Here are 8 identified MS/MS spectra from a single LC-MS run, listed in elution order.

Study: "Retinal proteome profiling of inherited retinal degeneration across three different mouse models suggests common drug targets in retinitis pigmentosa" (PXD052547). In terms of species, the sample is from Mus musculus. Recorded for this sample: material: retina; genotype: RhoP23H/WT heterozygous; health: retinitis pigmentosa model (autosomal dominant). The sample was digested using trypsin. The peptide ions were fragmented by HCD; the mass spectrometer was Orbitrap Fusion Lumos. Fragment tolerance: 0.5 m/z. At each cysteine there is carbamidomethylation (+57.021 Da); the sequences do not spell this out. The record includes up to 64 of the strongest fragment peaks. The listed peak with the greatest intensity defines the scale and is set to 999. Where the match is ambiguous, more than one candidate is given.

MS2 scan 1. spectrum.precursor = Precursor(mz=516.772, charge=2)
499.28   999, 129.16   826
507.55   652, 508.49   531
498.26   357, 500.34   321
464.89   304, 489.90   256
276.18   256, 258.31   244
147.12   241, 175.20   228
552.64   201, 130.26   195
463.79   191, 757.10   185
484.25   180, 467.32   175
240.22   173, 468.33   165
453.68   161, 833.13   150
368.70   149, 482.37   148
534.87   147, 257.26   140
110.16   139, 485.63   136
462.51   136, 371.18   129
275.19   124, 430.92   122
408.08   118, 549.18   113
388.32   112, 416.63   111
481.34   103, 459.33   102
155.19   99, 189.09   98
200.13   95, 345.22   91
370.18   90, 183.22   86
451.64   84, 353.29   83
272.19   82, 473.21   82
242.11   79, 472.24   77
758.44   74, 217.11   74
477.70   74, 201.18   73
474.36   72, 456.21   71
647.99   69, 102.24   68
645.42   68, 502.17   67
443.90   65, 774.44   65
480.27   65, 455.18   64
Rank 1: KAGGAVSGEEK [0.99]
Peak annotations:
499.28   999 = ?, 129.16   826 = y1-H2O
507.55   652 = precursor-H2O^2, 508.49   531 = ?
498.26   357 = ?, 500.34   321 = ?
464.89   304 = ?, 489.90   256 = ?
276.18   256 = y2, 258.31   244 = ?
147.12   241 = y1, 175.20   228 = ?
552.64   201 = ?, 130.26   195 = ?
463.79   191 = ?, 757.10   185 = ?
484.25   180 = b6, 467.32   175 = b6-NH3
240.22   173 = b3-NH3, 468.33   165 = ?
453.68   161 = ?, 833.13   150 = ?
368.70   149 = ?, 482.37   148 = ?
534.87   147 = ?, 257.26   140 = b3
110.16   139 = ?, 485.63   136 = ?
462.51   136 = ?, 371.18   129 = ?
275.19   124 = y5^2, 430.92   122 = ?
408.08   118 = ?, 549.18   113 = y5
388.32   112 = ?, 416.63   111 = ?
481.34   103 = ?, 459.33   102 = ?
155.19   99 = ?, 189.09   98 = ?
200.13   95 = b2, 345.22   91 = ?
370.18   90 = ?, 183.22   86 = b2-NH3
451.64   84 = ?, 353.29   83 = ?
272.19   82 = ?, 473.21   82 = ?
242.11   79 = ?, 472.24   77 = ?
758.44   74 = y8-H2O, 217.11   74 = ?
477.70   74 = ?, 201.18   73 = ?
474.36   72 = ?, 456.21   71 = a6
647.99   69 = ?, 102.24   68 = ?
645.42   68 = ?, 502.17   67 = ?
443.90   65 = ?, 774.44   65 = ?
480.27   65 = ?, 455.18   64 = ?

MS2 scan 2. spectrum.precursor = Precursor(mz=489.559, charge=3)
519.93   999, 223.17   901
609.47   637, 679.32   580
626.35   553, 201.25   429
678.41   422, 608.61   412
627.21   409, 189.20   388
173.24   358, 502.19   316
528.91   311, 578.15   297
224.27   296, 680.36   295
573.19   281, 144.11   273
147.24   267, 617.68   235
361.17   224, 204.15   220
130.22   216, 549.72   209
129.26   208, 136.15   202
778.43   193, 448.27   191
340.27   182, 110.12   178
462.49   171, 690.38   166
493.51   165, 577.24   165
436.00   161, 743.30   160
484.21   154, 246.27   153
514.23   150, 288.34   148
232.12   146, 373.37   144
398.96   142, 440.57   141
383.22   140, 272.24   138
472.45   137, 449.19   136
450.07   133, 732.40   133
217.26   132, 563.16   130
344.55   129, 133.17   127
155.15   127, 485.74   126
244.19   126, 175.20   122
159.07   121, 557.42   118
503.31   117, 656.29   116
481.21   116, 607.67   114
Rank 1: GDDCCLGTLLTGGK [0.90]
Peak annotations:
519.93   999 = ?, 223.17   901 = ?
609.47   637 = ?, 679.32   580 = ?
626.35   553 = ?, 201.25   429 = ?
678.41   422 = ?, 608.61   412 = ?
627.21   409 = ?, 189.20   388 = ?
173.24   358 = b2, 502.19   316 = ?
528.91   311 = ?, 578.15   297 = ?
224.27   296 = ?, 680.36   295 = ?
573.19   281 = ?, 144.11   273 = ?
147.24   267 = y1, 617.68   235 = ?
361.17   224 = ?, 204.15   220 = y2
130.22   216 = y1-NH3, 549.72   209 = ?
129.26   208 = y1-H2O, 136.15   202 = ?
778.43   193 = b7, 448.27   191 = b4
340.27   182 = ?, 110.12   178 = ?
462.49   171 = ?, 690.38   166 = ?
493.51   165 = ?, 577.24   165 = ?
436.00   161 = ?, 743.30   160 = ?
484.21   154 = ?, 246.27   153 = ?
514.23   150 = ?, 288.34   148 = b3
232.12   146 = ?, 373.37   144 = ?
398.96   142 = ?, 440.57   141 = b8^2
383.22   140 = ?, 272.24   138 = ?
472.45   137 = ?, 449.19   136 = ?
450.07   133 = ?, 732.40   133 = ?
217.26   132 = ?, 563.16   130 = ?
344.55   129 = ?, 133.17   127 = ?
155.15   127 = b2-H2O, 485.74   126 = ?
244.19   126 = ?, 175.20   122 = ?
159.07   121 = ?, 557.42   118 = ?
503.31   117 = ?, 656.29   116 = ?
481.21   116 = ?, 607.67   114 = ?

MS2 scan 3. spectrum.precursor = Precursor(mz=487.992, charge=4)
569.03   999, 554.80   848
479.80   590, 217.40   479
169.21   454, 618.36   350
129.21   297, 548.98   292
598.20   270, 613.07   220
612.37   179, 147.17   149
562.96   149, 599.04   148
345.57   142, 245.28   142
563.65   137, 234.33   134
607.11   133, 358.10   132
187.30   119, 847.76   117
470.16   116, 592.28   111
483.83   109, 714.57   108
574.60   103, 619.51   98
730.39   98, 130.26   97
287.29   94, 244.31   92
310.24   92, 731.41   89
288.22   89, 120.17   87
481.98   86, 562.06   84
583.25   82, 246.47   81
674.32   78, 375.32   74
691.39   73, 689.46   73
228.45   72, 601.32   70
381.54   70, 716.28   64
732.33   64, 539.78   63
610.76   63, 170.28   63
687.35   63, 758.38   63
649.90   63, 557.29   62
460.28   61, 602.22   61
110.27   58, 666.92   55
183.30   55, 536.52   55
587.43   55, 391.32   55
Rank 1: EEQTLISMPYHVCTLK [0.90]
Peak annotations:
569.03   999 = ?, 554.80   848 = ?
479.80   590 = ?, 217.40   479 = ?
169.21   454 = ?, 618.36   350 = y10^2
129.21   297 = ?, 548.98   292 = ?
598.20   270 = ?, 613.07   220 = ?
612.37   179 = ?, 147.17   149 = y1
562.96   149 = ?, 599.04   148 = ?
345.57   142 = ?, 245.28   142 = ?
563.65   137 = ?, 234.33   134 = ?
607.11   133 = ?, 358.10   132 = ?
187.30   119 = ?, 847.76   117 = ?
470.16   116 = b4-H2O, 592.28   111 = ?
483.83   109 = precursor-H2O^4, 714.57   108 = ?
574.60   103 = ?, 619.51   98 = ?
730.39   98 = ?, 130.26   97 = ?
287.29   94 = ?, 244.31   92 = ?
310.24   92 = ?, 731.41   89 = ?
288.22   89 = ?, 120.17   87 = ?
481.98   86 = ?, 562.06   84 = ?
583.25   82 = b5-H2O, 246.47   81 = ?
674.32   78 = ?, 375.32   74 = ?
691.39   73 = ?, 689.46   73 = ?
228.45   72 = ?, 601.32   70 = b5
381.54   70 = ?, 716.28   64 = ?
732.33   64 = ?, 539.78   63 = ?
610.76   63 = ?, 170.28   63 = ?
687.35   63 = ?, 758.38   63 = ?
649.90   63 = ?, 557.29   62 = ?
460.28   61 = ?, 602.22   61 = ?
110.27   58 = immonium H, 666.92   55 = ?
183.30   55 = ?, 536.52   55 = ?
587.43   55 = ?, 391.32   55 = ?

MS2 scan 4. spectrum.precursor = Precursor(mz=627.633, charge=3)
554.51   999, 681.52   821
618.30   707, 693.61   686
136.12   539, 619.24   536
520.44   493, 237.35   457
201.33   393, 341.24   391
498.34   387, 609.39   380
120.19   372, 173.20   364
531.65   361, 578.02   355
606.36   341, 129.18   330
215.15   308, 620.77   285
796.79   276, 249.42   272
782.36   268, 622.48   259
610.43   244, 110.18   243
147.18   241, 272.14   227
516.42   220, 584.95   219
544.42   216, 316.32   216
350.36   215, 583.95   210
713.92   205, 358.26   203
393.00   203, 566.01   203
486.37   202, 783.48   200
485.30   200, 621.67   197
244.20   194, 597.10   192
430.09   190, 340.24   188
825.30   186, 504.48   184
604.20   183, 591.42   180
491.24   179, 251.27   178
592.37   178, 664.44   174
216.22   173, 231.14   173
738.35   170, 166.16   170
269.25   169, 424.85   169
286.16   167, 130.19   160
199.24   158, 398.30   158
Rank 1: (ac)-MGNAAGSAEQPAGPTASPPK [0.90]
Peak annotations:
554.51   999 = ?, 681.52   821 = ?
618.30   707 = ?, 693.61   686 = ?
136.12   539 = ?, 619.24   536 = ?
520.44   493 = ?, 237.35   457 = ?
201.33   393 = ?, 341.24   391 = y3
498.34   387 = ?, 609.39   380 = ?
120.19   372 = ?, 173.20   364 = ?
531.65   361 = ?, 578.02   355 = ?
606.36   341 = ?, 129.18   330 = y1-H2O
215.15   308 = ?, 620.77   285 = ?
796.79   276 = ?, 249.42   272 = ?
782.36   268 = ?, 622.48   259 = ?
610.43   244 = ?, 110.18   243 = ?
147.18   241 = y1, 272.14   227 = ?
516.42   220 = ?, 584.95   219 = ?
544.42   216 = b6, 316.32   216 = ?
350.36   215 = ?, 583.95   210 = b13-H2O^2
713.92   205 = ?, 358.26   203 = ?
393.00   203 = ?, 566.01   203 = ?
486.37   202 = ?, 783.48   200 = ?
485.30   200 = ?, 621.67   197 = ?
244.20   194 = y2, 597.10   192 = ?
430.09   190 = ?, 340.24   188 = ?
825.30   186 = y9, 504.48   184 = ?
604.20   183 = ?, 591.42   180 = ?
491.24   179 = ?, 251.27   178 = ?
592.37   178 = ?, 664.44   174 = ?
216.22   173 = ?, 231.14   173 = b2
738.35   170 = ?, 166.16   170 = ?
269.25   169 = ?, 424.85   169 = ?
286.16   167 = ?, 130.19   160 = ?
199.24   158 = ?, 398.30   158 = ?

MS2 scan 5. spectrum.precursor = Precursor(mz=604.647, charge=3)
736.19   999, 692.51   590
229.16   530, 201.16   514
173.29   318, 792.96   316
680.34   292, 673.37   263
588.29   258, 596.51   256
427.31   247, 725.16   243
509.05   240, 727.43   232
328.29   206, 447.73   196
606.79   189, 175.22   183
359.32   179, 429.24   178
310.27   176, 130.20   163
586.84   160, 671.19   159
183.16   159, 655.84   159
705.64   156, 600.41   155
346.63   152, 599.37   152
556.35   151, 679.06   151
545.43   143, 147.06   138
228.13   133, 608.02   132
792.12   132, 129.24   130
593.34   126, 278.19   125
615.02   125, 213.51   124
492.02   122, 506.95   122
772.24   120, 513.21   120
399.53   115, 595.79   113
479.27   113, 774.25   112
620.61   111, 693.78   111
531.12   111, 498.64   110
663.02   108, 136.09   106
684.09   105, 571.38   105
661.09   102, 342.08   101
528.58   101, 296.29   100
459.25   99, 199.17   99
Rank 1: IDLSGNSISSIHNDALR [0.99]
Peak annotations:
736.19   999 = y14^2, 692.51   590 = y13^2
229.16   530 = b2, 201.16   514 = a2
173.29   318 = ?, 792.96   316 = ?
680.34   292 = ?, 673.37   263 = ?
588.29   258 = y5, 596.51   256 = ?
427.31   247 = ?, 725.16   243 = ?
509.05   240 = ?, 727.43   232 = ?
328.29   206 = ?, 447.73   196 = ?
606.79   189 = y11^2, 175.22   183 = y1
359.32   179 = y3, 429.24   178 = b4
310.27   176 = ?, 130.20   163 = ?
586.84   160 = ?, 671.19   159 = ?
183.16   159 = ?, 655.84   159 = ?
705.64   156 = ?, 600.41   155 = b6
346.63   152 = ?, 599.37   152 = ?
556.35   151 = ?, 679.06   151 = ?
545.43   143 = ?, 147.06   138 = ?
228.13   133 = ?, 608.02   132 = ?
792.12   132 = ?, 129.24   130 = ?
593.34   126 = ?, 278.19   125 = ?
615.02   125 = ?, 213.51   124 = ?
492.02   122 = ?, 506.95   122 = y9^2
772.24   120 = ?, 513.21   120 = ?
399.53   115 = ?, 595.79   113 = ?
479.27   113 = ?, 774.25   112 = ?
620.61   111 = ?, 693.78   111 = ?
531.12   111 = ?, 498.64   110 = ?
663.02   108 = ?, 136.09   106 = ?
684.09   105 = ?, 571.38   105 = ?
661.09   102 = ?, 342.08   101 = b3
528.58   101 = ?, 296.29   100 = ?
459.25   99 = ?, 199.17   99 = ?

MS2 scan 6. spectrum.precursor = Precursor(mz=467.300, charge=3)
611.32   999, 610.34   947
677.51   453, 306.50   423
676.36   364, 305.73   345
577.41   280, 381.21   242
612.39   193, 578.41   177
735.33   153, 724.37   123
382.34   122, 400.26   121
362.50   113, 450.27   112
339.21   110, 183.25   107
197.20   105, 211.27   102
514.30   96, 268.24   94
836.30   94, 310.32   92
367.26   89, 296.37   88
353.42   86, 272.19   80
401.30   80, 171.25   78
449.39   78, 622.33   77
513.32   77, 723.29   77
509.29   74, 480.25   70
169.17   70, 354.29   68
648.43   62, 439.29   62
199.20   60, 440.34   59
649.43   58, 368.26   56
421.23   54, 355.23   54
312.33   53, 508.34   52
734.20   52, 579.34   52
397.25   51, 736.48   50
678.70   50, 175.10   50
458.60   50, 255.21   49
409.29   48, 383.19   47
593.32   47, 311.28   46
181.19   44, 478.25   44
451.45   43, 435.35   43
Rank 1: APVLPVVLPLQPR isolated at M+1 [0.90]; or IPVPGIVLTVHVR [0.05]
Different peptides fit this precursor.
Peak annotations (best match):
611.32   999 = ?, 610.34   947 = y5
677.51   453 = ?, 306.50   423 = ?
676.36   364 = b7, 305.73   345 = y5^2
577.41   280 = b6, 381.21   242 = b4
612.39   193 = ?, 578.41   177 = ?
735.33   153 = ?, 724.37   123 = ?
382.34   122 = ?, 400.26   121 = y3
362.50   113 = y6^2, 450.27   112 = a5
339.21   110 = b7^2, 183.25   107 = ?
197.20   105 = ?, 211.27   102 = ?
514.30   96 = ?, 268.24   94 = b3
836.30   94 = ?, 310.32   92 = ?
367.26   89 = ?, 296.37   88 = ?
353.42   86 = ?, 272.19   80 = y2
401.30   80 = ?, 171.25   78 = ?
449.39   78 = ?, 622.33   77 = ?
513.32   77 = y4, 723.29   77 = ?
509.29   74 = ?, 480.25   70 = ?
169.17   70 = b2, 354.29   68 = ?
648.43   62 = ?, 439.29   62 = ?
199.20   60 = ?, 440.34   59 = ?
649.43   58 = ?, 368.26   56 = ?
421.23   54 = ?, 355.23   54 = ?
312.33   53 = ?, 508.34   52 = ?
734.20   52 = ?, 579.34   52 = ?
397.25   51 = ?, 736.48   50 = ?
678.70   50 = ?, 175.10   50 = y1
458.60   50 = ?, 255.21   49 = ?
409.29   48 = ?, 383.19   47 = ?
593.32   47 = y5-NH3, 311.28   46 = ?
181.19   44 = ?, 478.25   44 = b5
451.45   43 = ?, 435.35   43 = ?

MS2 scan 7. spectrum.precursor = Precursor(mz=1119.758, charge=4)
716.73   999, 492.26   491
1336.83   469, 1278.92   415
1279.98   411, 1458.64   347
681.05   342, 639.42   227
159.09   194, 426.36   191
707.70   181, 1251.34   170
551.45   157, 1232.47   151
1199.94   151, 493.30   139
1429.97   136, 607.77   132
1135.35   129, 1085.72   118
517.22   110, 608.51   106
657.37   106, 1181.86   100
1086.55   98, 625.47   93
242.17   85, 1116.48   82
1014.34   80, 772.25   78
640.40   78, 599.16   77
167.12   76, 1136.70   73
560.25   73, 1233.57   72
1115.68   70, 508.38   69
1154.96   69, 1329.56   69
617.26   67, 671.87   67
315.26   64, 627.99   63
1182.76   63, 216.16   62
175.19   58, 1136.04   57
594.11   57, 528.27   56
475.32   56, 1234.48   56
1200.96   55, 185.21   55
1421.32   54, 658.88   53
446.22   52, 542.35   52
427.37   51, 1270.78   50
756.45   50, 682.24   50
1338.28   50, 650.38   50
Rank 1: KGELNDDYPSLQAMGWDGTEVGSFHVQSGAWVCSQFPGYR [0.98]
Peak annotations:
716.73   999 = b13^2, 492.26   491 = y4
1336.83   469 = ?, 1278.92   415 = y23^2
1279.98   411 = ?, 1458.64   347 = ?
681.05   342 = b12^2, 639.42   227 = y5
159.09   194 = immonium W, 426.36   191 = ?
707.70   181 = ?, 1251.34   170 = ?
551.45   157 = b10-H2O^2, 1232.47   151 = b11
1199.94   151 = y21^2, 493.30   139 = y4 iso1
1429.97   136 = ?, 607.77   132 = ?
1135.35   129 = y20^2, 1085.72   118 = y19^2
517.22   110 = b9^2, 608.51   106 = ?
657.37   106 = b6, 1181.86   100 = ?
1086.55   98 = ?, 625.47   93 = ?
242.17   85 = ?, 1116.48   82 = ?
1014.34   80 = y8, 772.25   78 = b7
640.40   78 = ?, 599.16   77 = ?
167.12   76 = ?, 1136.70   73 = ?
560.25   73 = b10^2, 1233.57   72 = b11 iso1
1115.68   70 = ?, 508.38   69 = ?
1154.96   69 = ?, 1329.56   69 = ?
617.26   67 = ?, 671.87   67 = ?
315.26   64 = b3, 627.99   63 = ?
1182.76   63 = ?, 216.16   62 = ?
175.19   58 = y1, 1136.04   57 = ?
594.11   57 = ?, 528.27   56 = ?
475.32   56 = y4-NH3, 1234.48   56 = ?
1200.96   55 = ?, 185.21   55 = ?
1421.32   54 = ?, 658.88   53 = ?
446.22   52 = ?, 542.35   52 = b5
427.37   51 = ?, 1270.78   50 = ?
756.45   50 = ?, 682.24   50 = ?
1338.28   50 = ?, 650.38   50 = y10^2

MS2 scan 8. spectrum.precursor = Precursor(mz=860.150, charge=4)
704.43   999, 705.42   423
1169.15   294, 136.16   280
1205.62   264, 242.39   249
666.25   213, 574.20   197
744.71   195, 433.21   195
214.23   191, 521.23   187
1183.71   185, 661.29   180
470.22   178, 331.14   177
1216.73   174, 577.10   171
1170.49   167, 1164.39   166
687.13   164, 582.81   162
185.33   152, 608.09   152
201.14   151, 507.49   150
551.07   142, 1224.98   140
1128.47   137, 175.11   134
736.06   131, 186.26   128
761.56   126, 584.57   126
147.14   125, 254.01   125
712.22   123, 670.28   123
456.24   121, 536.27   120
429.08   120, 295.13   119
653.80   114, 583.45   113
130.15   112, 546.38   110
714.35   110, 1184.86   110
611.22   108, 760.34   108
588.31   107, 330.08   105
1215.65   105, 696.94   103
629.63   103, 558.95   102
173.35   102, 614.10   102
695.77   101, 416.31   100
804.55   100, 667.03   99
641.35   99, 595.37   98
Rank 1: SPSVVISDDEPGYDLDLFCIPNHYAEDLEK [0.90]
Peak annotations:
704.43   999 = y6, 705.42   423 = y6 iso1
1169.15   294 = ?, 136.16   280 = immonium Y
1205.62   264 = ?, 242.39   249 = ?
666.25   213 = ?, 574.20   197 = ?
744.71   195 = ?, 433.21   195 = ?
214.23   191 = ?, 521.23   187 = ?
1183.71   185 = b12, 661.29   180 = ?
470.22   178 = b5, 331.14   177 = ?
1216.73   174 = ?, 577.10   171 = ?
1170.49   167 = ?, 1164.39   166 = ?
687.13   164 = ?, 582.81   162 = ?
185.33   152 = b2, 608.09   152 = ?
201.14   151 = ?, 507.49   150 = ?
551.07   142 = ?, 1224.98   140 = ?
1128.47   137 = y18^2, 175.11   134 = ?
736.06   131 = ?, 186.26   128 = ?
761.56   126 = ?, 584.57   126 = ?
147.14   125 = y1, 254.01   125 = ?
712.22   123 = ?, 670.28   123 = b7
456.24   121 = ?, 536.27   120 = ?
429.08   120 = ?, 295.13   119 = ?
653.80   114 = ?, 583.45   113 = b6
130.15   112 = ?, 546.38   110 = ?
714.35   110 = ?, 1184.86   110 = b12 iso1
611.22   108 = ?, 760.34   108 = ?
588.31   107 = ?, 330.08   105 = ?
1215.65   105 = y10, 696.94   103 = ?
629.63   103 = ?, 558.95   102 = ?
173.35   102 = ?, 614.10   102 = ?
695.77   101 = ?, 416.31   100 = ?
804.55   100 = ?, 667.03   99 = ?
641.35   99 = ?, 595.37   98 = ?